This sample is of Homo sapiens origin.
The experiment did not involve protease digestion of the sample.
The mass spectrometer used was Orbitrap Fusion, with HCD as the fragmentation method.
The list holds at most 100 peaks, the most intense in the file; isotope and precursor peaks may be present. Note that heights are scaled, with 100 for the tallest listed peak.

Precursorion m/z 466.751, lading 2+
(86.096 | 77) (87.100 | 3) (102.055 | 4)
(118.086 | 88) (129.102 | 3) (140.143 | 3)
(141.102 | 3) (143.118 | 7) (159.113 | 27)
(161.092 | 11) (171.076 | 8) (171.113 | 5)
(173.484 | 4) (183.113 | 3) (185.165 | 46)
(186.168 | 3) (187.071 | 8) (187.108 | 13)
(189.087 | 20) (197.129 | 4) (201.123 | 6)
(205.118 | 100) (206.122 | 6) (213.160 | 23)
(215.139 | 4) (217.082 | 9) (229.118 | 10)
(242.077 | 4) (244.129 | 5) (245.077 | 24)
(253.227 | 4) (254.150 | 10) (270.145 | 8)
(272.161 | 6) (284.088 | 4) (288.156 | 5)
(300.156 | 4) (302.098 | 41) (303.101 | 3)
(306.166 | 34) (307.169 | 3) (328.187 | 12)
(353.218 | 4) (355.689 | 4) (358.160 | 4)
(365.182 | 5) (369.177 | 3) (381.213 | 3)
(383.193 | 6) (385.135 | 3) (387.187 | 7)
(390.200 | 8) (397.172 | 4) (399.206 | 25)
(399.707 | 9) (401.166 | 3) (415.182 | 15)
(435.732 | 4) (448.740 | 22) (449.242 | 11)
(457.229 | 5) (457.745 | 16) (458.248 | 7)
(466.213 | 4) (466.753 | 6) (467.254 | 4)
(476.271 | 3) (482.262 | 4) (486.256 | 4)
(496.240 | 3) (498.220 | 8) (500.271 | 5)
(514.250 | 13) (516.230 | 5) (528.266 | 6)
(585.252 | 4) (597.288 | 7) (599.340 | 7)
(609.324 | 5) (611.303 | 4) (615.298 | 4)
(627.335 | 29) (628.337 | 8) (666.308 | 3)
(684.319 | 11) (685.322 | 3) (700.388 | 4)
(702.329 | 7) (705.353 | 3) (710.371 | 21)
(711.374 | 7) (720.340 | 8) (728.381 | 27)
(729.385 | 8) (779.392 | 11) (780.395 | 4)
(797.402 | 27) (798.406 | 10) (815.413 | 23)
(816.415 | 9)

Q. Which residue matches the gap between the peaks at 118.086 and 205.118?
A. The gap equals 87.032 and corresponds to serine (S), which has a residue mass of 87.032.

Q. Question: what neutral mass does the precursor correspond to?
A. 931.487 Da, the result of (m/z minus 1.00728) times 2.

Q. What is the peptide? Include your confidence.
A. VLDEGLTSV, high

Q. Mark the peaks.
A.
ion	m/z
y1	118.086
y2	205.118
y3	306.166
y5	476.271
y7	720.340
b2	213.160
b3	328.187
b4	457.229
b5	514.250
b6	627.335
b7	728.381
b8	815.413
y2-H2O	187.108
y3-H2O	288.156
y7-H2O	702.329
b5-H2O	496.240
b6-H2O	609.324
b7-H2O	710.371
b8-H2O	797.402
a2	185.165
a5	486.256
a6	599.340
a7	700.388
p-H2O++	457.745
p++	466.753
internal-GL-CO	143.118
internal-TS-CO	161.092
internal-TS-H2O	171.076
internal-GL	171.113
internal-EG	187.071
internal-TS	189.087
internal-LT-H2O	197.129
internal-LD-CO	201.123
internal-LT	215.139
internal-DE-CO	217.082
internal-LD	229.118
internal-DE	245.077
internal-GLT-H2O	254.150
internal-GLT	272.161
internal-DEG-H2O	284.088
internal-EGL	300.156
internal-DEG	302.098
internal-LDE	358.160
internal-LDEG	415.182
L/I immonium	86.096
E immonium	102.055
L/I immonium isotope	87.100
a2 isotope	186.168
y2 isotope	206.122
internal-DEG isotope	303.101
y3 isotope	307.169
p-H2O++ isotope	458.248
p++ isotope	467.254
b6 isotope	628.337
b7-H2O isotope	711.374
b7 isotope	729.385
b8-H2O isotope	798.406
b8 isotope	816.415

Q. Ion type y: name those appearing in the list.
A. y1, y2, y3, y5 and y7.

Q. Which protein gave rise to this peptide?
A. Protein ELYS (AHCTF1, Q8WYP5), residues 1430 to 1438.